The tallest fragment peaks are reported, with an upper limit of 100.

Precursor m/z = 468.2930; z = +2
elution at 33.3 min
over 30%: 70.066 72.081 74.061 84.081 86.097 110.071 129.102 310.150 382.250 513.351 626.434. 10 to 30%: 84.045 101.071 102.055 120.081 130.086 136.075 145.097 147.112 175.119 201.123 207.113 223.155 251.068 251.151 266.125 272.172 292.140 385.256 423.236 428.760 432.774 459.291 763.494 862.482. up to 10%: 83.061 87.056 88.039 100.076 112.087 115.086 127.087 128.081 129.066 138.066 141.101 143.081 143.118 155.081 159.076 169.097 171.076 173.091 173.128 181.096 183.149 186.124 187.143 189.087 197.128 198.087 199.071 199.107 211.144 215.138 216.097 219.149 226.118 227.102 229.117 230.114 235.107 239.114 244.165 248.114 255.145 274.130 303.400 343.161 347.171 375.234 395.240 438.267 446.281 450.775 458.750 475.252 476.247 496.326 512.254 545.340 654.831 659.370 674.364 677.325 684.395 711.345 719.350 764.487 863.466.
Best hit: ATHIKLPR
Estimated probability: 99%
Could also be: none
Elemental formula: C42H74N14O10
Precursor mass error: +0.2 ppm
Matched intensity: 61%
Protein: C-1-tetrahydrofolate synthase, cytoplasmic (MTHFD1, P11586)
Residues: 67-74
Species: Homo sapiens
Observed mass: 934.571 Da
Peak annotations: Imm-P 70.07 | Imm-T 74.06 | Imm-K-NH3 84.08 | Imm-L/I 86.10 | Imm-H 110.07 | Imm-R-NH3 112.09 | a2 145.10 | b2-H2O 155.08 | b2 173.09 | y1 175.12 | internal-LP-CO 183.15 | internal-LP 211.14 | internal-HI-CO 223.16 | internal-TH 239.11 | internal-HI 251.15 | y2-NH3 255.15 | y2 272.17 | b3-H2O 292.14 | b3 310.15 | y6++ 382.25 | y3 385.26 | a4 395.24 | b4 423.24 | y7++ 432.77 | prec-H2O++ 459.29 | y4-NH3 496.33 | y4 513.35 | y5 626.43 | y6 763.49

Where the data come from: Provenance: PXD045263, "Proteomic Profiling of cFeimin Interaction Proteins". Species: Homo sapiens. Sample conditions: strain: HSkMC; material: skeletal muscle cells; genotype: overexpression of Flag-tagged cFeimin; treatment: adenoviral infection; bait Flag-cFeimin; time: 48 h differentiation; extract: anti-Flag (DYKDDDK) agarose pull-down; fraction: gel region 75-150 kDa. The peptides come from proteins digested with trypsin. Spectra were acquired by HCD fragmentation; the instrument was Orbitrap Fusion.